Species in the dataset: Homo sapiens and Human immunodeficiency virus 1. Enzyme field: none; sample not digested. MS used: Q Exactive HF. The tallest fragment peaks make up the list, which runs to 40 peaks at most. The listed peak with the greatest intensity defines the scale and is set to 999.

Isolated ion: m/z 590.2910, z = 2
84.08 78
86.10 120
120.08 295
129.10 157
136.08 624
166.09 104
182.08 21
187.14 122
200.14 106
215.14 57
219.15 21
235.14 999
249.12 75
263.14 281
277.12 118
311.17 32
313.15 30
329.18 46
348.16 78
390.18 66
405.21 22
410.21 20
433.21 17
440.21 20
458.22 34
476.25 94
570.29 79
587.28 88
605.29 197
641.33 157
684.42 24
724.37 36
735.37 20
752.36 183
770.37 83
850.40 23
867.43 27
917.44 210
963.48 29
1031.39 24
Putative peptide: YVFEAKEFF, 0.99
Modifications: none
Elemental formula: C60H78N10O15
Calculated mass: 1178.5648 Da
Precursor error: +2.2 ppm
Backbone bonds with an ion: 6 of 8
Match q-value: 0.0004
Organism: Homo sapiens
Measured neutral mass: 1178.567 Da
Residues the ladder does not order: Y1-V2, K6-E7
Marked peaks: 166.09 = y1+ +F, 313.15 = y2+ +F, 570.29 = y4+ +KE, 641.33 = y5+ +A, 770.37 = y6+ +E, 917.44 = y7+ +F, 263.14 = b2+ +YV, 410.21 = b3+ +F, 867.43 = b7+, 752.36 = y6-H2O+, 850.40 = b7-NH3+, 235.14 = a2+, 200.14 = AK internal, 249.12 = FE-CO internal, 277.12 = FE internal, 311.17 = EAK-H2O internal, 329.18 = EAK internal, 348.16 = FEA internal, 405.21 = KEF internal, 458.22 = EAKE internal, 476.25 = FEAK internal, 84.08 = immonium K-NH3, 120.08 = immonium F, 136.08 = immonium Y